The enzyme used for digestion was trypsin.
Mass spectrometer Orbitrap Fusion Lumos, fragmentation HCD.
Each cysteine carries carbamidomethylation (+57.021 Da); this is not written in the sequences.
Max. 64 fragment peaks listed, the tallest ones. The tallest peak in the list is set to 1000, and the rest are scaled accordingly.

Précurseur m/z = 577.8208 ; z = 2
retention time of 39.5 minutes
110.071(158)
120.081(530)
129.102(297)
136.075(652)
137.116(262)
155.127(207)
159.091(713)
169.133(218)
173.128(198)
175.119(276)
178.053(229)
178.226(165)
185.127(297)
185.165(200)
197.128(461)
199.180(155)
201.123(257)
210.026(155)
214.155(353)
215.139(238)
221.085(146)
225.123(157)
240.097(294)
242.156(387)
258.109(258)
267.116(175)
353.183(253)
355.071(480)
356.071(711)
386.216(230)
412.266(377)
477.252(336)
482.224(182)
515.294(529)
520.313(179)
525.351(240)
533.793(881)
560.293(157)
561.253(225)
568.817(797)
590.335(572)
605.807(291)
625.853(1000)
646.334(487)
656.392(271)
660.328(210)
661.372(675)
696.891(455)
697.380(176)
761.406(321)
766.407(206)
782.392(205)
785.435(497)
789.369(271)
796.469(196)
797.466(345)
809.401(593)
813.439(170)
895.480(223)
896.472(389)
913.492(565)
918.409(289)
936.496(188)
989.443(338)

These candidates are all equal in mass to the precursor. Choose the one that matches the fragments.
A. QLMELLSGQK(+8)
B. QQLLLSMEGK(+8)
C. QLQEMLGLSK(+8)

Answer: C
Count the b and y ions that match: 2 for A, 2 for B and 6 for C.

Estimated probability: 0.99
Ions assigned: y(1)-H2O (137.116); y(1) (155.127); a(2) (214.155); b(2)-NH3 (225.123); b(3)-NH3 (353.183); y(4) (412.266); b(4)-NH3 (482.224); y(5) (525.351); p-H2O 2+ (568.817); y(6) (656.392); b(7)-H2O (782.392); y(7) (785.435); b(8)-H2O (895.480); b(8) (913.492)